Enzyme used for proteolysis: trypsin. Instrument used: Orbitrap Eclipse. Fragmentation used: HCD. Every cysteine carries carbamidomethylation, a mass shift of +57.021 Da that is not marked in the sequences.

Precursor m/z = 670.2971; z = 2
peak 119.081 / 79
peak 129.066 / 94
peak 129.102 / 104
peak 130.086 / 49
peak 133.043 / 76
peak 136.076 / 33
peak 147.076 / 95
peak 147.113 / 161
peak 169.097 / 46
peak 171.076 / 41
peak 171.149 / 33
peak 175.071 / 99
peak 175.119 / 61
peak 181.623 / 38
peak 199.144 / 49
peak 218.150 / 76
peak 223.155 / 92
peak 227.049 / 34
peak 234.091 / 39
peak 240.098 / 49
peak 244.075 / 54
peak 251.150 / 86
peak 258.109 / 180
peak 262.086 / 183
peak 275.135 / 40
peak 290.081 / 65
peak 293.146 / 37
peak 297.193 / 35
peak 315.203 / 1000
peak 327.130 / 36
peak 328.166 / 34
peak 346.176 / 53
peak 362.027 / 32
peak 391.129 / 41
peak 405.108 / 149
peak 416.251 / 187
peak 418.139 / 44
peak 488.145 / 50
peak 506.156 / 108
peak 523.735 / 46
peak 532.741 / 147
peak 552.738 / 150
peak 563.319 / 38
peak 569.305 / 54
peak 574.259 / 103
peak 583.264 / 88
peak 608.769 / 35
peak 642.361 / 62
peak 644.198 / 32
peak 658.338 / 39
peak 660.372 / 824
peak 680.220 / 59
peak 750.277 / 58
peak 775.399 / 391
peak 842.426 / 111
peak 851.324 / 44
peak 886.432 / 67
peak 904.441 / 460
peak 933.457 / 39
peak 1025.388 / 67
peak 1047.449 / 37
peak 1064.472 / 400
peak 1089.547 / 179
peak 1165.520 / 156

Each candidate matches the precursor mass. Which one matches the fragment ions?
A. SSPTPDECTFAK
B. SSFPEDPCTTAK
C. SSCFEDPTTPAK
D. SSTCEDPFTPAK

D, SSTCEDPFTPAK. Totals of matched b and y ions: 5 for A, 5 for B, 8 for C and 15 for D.

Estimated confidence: 0.99
Fragment assignments: 147.113 = y1 +K, 218.150 = y2 +A, 315.203 = y3 +P, 416.251 = y4 +T, 563.319 = y5 +F, 660.372 = y6 +P, 775.399 = y7 +D, 904.441 = y8 +E, 1064.472 = y9 +C, 532.741 = y9(2+), 1165.520 = y10 +T, 583.264 = y10(2+), 175.071 = b2 +SS, 680.220 = b6, 1025.388 = b9 +PFT, 129.102 = y1-H2O, 130.086 = y1-NH3, 297.193 = y3-H2O, 642.361 = y6-H2O, 886.432 = y8-H2O, 1047.449 = y9-NH3, 523.735 = y9-H2O(2+), 574.259 = y10-H2O(2+), 258.109 = b3-H2O, 418.139 = b4-H2O, 147.076 = a2, 169.097 = int PA, 234.091 = int TC-CO, 244.075 = int TC-H2O, 262.086 = int TC, 290.081 = int CE, 328.166 = int PFT-H2O, 346.176 = int PFT, 391.129 = int TCE, 405.108 = int CED, 506.156 = int TCED, 133.043 = imm(C(cam))